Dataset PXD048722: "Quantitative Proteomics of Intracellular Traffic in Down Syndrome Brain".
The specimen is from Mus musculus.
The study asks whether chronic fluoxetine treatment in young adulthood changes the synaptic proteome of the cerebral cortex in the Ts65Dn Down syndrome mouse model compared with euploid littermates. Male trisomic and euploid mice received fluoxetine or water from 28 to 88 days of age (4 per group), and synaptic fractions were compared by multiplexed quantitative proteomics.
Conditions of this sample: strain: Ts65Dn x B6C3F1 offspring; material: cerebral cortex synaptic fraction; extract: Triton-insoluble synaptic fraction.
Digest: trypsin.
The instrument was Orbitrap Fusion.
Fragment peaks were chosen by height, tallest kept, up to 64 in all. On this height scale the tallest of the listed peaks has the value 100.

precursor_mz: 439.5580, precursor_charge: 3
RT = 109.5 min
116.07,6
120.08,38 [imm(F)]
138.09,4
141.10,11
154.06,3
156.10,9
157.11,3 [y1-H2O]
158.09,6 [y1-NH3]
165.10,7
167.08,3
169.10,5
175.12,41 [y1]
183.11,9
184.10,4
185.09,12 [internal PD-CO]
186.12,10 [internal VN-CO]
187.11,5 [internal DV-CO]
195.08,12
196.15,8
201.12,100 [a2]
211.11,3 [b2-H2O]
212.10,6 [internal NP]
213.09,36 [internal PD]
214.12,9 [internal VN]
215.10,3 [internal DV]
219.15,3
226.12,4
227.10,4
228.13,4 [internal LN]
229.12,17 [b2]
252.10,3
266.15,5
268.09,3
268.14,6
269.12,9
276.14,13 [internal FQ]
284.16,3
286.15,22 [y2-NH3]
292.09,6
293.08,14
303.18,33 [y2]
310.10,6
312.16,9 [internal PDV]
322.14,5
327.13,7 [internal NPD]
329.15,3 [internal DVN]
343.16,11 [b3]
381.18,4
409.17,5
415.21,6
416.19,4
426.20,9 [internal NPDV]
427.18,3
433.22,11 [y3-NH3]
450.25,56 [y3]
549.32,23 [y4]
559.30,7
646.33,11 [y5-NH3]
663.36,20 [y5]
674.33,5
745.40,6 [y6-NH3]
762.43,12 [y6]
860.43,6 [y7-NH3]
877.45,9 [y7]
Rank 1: DLNPDVNVFQR (0.99)
Chemical formula: C57H89N17O19 | Theoretical neutral mass: 1315.6521 Da | Mass error: +0.1 ppm | Backbone bonds with an ion: 9 of 10 | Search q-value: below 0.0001 | Protein: V-type proton ATPase 116 kDa subunit a 1 (Atp6v0a1, Q9Z1G4) | Residues: 39-49 | Stretches of unproven order: D1-L2